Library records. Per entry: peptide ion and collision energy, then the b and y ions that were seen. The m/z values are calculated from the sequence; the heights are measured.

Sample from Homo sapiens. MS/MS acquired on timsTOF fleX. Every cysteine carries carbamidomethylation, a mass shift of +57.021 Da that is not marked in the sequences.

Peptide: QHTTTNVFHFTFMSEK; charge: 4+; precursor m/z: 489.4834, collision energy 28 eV
{742.344, 890}(y6) {744.353, 490}(y12^2+)
{889.412, 999}(y7) {929.448, 472}(b8)
{1026.471, 944}(y8)

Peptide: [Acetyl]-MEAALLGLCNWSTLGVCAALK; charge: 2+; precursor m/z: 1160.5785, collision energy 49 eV
{728.365, 999}(b7) {831.476, 287}(y8)
{841.449, 903}(b8) {932.523, 534}(y9)
{1001.479, 370}(b9) {1019.555, 835}(y10)
{1115.522, 465}(b10)

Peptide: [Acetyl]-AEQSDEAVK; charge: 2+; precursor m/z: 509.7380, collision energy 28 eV
{371.156, 885}(b3) {773.295, 757}(b7)
{776.378, 528}(y7) {872.363, 999}(b8)
{905.421, 657}(y8)

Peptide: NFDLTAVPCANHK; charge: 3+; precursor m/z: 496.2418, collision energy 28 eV
{629.282, 392}(y5) {726.335, 999}(y6)
{825.404, 357}(y7) {896.441, 856}(y8)
{997.488, 428}(y9)

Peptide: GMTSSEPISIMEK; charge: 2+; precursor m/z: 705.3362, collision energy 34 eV
{593.224, 382}(b6) {817.449, 558}(y7)
{890.392, 162}(b9) {946.491, 764}(y8)
{1003.477, 735}(b10) {1033.523, 999}(y9)
{1120.555, 808}(y10) {1134.517, 162}(b11)

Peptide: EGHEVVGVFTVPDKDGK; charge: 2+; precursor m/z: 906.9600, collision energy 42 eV
{954.468, 314}(b9) {1006.520, 685}(y9)
{1105.589, 999}(y10) {1162.610, 771}(y11)
{1261.679, 371}(y12)

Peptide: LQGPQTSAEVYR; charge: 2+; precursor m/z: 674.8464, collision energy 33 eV
{825.410, 133}(y7) {953.469, 693}(y8)
{1011.511, 573}(b10) {1050.521, 839}(y9)
{1107.543, 999}(y10)

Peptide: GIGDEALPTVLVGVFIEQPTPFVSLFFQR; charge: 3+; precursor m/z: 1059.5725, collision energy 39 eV
{798.414, 671}(y13^2+) {896.499, 149}(y7)
{928.491, 999}(y15^2+) {953.494, 507}(b10)
{1006.536, 537}(y17^2+) {1043.567, 760}(y8)
{1056.070, 671}(y18^2+) {1066.578, 149}(b11)
{1140.620, 671}(y9) {1165.646, 388}(b12)
{1241.668, 403}(y10) {1338.720, 760}(y11)

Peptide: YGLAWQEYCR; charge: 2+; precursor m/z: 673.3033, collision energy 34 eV
{941.393, 999}(y6) {1011.457, 40}(b8)
{1012.431, 854}(y7) {1125.515, 156}(y8)
{1182.536, 90}(y9)

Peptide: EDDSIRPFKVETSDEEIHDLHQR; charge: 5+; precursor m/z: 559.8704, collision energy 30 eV
{560.220, 948}(b5) {594.306, 999}(b10^2+)
{716.321, 559}(b6) {804.866, 660}(y13^2+)
{810.381, 898}(b14^2+) {854.400, 203}(y14^2+)
{918.448, 745}(y15^2+) {918.490, 694}(y7)
{960.442, 406}(b8) {1047.533, 830}(y8)

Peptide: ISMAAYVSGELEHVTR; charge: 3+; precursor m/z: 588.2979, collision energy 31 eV
{645.328, 261}(y11^2+) {883.463, 112}(y7)
{940.485, 467}(y8) {1027.517, 999}(y9)
{1126.585, 504}(y10)

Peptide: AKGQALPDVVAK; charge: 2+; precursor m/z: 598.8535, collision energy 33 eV
{880.489, 357}(b9) {940.546, 153}(y9)
{979.557, 377}(b10) {997.568, 999}(y10)
{1050.594, 255}(b11)